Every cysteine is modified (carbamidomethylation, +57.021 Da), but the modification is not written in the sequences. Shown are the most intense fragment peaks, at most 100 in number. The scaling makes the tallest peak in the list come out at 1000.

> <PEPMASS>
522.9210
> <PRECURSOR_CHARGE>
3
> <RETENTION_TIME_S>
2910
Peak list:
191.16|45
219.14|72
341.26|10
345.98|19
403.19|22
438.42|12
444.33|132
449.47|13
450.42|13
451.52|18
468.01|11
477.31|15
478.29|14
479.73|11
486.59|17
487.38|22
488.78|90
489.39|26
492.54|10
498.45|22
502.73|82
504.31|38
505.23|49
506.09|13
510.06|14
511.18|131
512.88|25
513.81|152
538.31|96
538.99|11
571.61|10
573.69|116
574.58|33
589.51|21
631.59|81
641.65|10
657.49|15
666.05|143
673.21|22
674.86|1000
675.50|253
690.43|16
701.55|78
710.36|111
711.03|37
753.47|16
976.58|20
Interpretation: FASDAVGNDTLEHGK[Label:13C(6)]
How sure: 0.99
Calculated monoisotopic mass: 1565.7417 Da
Precursor mass error: -0.4 ppm
Intensity explained: 63%
Backbone bonds with an ion: 7 of 14
Precursor neutral mass: 1565.741 Da
Order not shown by the fragments: G7-T10, L11-K15
Peak assignments: 191.16: a(2), 219.14: b(2), 444.33: y(13)-H2O+++, 488.78: y(9)++, 538.31: y(10)++, 573.69: y(11)++, 589.51: y(5), 631.59: y(12)++, 666.05: y(13)-H2O++, 674.86: y(13)++, 701.55: y(14)-H2O++, 710.36: y(14)++, 976.58: y(9)

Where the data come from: The biological material was derived from Saccharomyces cerevisiae. Conditions of this sample: material: mother cells; treatment: alpha-factor synchronization; time: one cell cycle after G1 release; fraction: fraction 4. Digestion of the proteins employed trypsin. Data were collected on LTQ Orbitrap. MS2 resolution: low (0.5 m/z tolerance).